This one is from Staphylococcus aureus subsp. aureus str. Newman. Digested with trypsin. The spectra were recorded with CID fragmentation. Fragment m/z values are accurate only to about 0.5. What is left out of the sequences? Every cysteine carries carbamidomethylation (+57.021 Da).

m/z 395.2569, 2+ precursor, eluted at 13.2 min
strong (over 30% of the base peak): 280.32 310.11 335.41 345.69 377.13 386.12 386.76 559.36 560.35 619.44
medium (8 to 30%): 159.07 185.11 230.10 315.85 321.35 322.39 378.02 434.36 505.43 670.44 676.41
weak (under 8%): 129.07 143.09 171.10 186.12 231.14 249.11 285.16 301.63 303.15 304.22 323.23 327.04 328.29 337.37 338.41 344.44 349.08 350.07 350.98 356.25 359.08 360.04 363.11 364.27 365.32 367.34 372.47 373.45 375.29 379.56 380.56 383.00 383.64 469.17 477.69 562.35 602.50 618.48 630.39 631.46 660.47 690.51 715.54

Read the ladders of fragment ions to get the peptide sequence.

Precursor record: m/z 395.2569 | charge 2+ | neutral mass 788.499 Da.

y ladder from the C-terminus, baseline water + proton = 19.018:
y(n) 185.11: +166.09 = a stretch that the mass alone does not identify
y(n) 321.35: +136.24 = a stretch that the mass alone does not identify
y(n) 434.36: +113.01 = L/I
y(n) 505.43: +71.07 = A
y(n) 619.44: +114.01 = N
y(n) 690.51: +71.07 = A
Step from the last y ion to MH+: 99.00 = V

b-ion ladder, read starting at the N-terminus, from a single proton (1.007):
b2 171.10: +170.09 = a gap (could be A + V, or G + L/I, in either order)
b3 285.16: +114.06 = N
b4 356.25: +71.09 = A
Gap between the last b ion and the whole peptide (MH+, less water): 415.25 = a stretch that the mass alone does not identify

These steps get as far as VANAL[136.24 Da][166.09 Da], leaving the gaps open. Leu and Ile weigh the same, so both are written L.

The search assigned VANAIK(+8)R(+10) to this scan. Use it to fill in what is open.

K(+8) weighs 136.109, for the gap of 136.24.
R(+10) weighs 166.109, for the gap of 166.09.
Its calculated mass is 788.499 Da, and the precursor gives 788.499.

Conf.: 99%
Annotation:
m/z 386.12: precursor-H2O 2+
m/z 345.69: y6 2+
m/z 310.11: y5 2+
m/z 619.44: y5
m/z 434.36: y3
m/z 321.35: y2
m/z 185.11: y1
m/z 505.43: y4
m/z 690.51: y6
m/z 171.10: b2
m/z 356.25: b4
m/z 285.16: b3
m/z 143.09: a2